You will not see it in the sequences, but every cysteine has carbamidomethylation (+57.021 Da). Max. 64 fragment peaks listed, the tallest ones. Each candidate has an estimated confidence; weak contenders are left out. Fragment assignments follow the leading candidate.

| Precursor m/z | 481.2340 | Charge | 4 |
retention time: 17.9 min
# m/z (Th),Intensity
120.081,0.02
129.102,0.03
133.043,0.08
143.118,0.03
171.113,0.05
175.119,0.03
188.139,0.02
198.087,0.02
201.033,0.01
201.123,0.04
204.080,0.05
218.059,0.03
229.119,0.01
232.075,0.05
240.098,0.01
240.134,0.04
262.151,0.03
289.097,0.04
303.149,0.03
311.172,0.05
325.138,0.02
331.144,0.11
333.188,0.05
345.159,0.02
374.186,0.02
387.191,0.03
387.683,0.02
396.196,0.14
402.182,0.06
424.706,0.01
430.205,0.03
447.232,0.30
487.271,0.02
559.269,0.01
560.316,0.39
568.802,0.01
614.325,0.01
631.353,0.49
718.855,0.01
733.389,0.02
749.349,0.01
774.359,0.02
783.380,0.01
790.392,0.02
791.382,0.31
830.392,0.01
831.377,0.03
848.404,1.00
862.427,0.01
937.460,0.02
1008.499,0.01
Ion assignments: 790.392 -> y6; 937.460 -> y7; 1008.499 -> y8; 568.802 -> y9 2+; 718.855 -> y12 2+; 783.380 -> y13 2+; 229.119 -> b2; 129.102 -> y1-H2O; 387.191 -> y6-NH3 2+; 201.123 -> a2; 120.081 -> F immonium
Potential peptides:
  VEQENADKAFEEEQKK (90%)
Mods: none
Formula: C81H128N22O32
Source protein: NusG-like N-terminal domain-containing protein (KIW84_076627, A0A9D5A1E2)
Position in protein: 216-231
Protein's organism: Pisum sativum
Neutral mass: 1920.907 Da
Order taken from the database: V1-E2, N5-D7, E11-K16

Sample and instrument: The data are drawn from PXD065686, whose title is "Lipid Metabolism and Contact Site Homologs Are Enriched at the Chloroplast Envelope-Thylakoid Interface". Source organism: Lathyrus oleraceus. Experimental condition: material: chloroplast membrane fraction; extract: sucrose gradient membrane fraction, in-gel tryptic digest. The proteins had been digested by trypsin. Note that the instrument was Orbitrap Eclipse.